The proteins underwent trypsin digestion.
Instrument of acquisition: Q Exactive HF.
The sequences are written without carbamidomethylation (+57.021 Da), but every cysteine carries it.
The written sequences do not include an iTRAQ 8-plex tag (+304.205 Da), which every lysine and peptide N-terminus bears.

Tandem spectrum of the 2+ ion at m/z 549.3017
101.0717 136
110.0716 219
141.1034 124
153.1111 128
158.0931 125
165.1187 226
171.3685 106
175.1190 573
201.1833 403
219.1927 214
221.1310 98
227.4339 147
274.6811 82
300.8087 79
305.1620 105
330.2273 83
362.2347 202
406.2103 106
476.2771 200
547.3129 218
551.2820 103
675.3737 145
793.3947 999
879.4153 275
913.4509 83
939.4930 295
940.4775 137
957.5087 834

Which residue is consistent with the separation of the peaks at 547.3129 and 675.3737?
Delta = 128.0608; match: glutamine (Q) (residue mass 128.0586).

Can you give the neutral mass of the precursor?
Evaluating 2 × (m/z − 1.00728) gives 1096.589 Da.

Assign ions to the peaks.
| m/z | ion |
|---|---|
| 175.1190 | y1 |
| 362.2347 | b1 |
| 476.2771 | b2 |
| 547.3129 | b3 |
| 675.3737 | b4 |
| 158.0931 | y1-17 |
| 305.1620 | y2-17 |
| 406.2103 | y3-17 |
| 101.0717 | imm Q |

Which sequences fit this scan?
GNAQTFR
Conf.: 0.95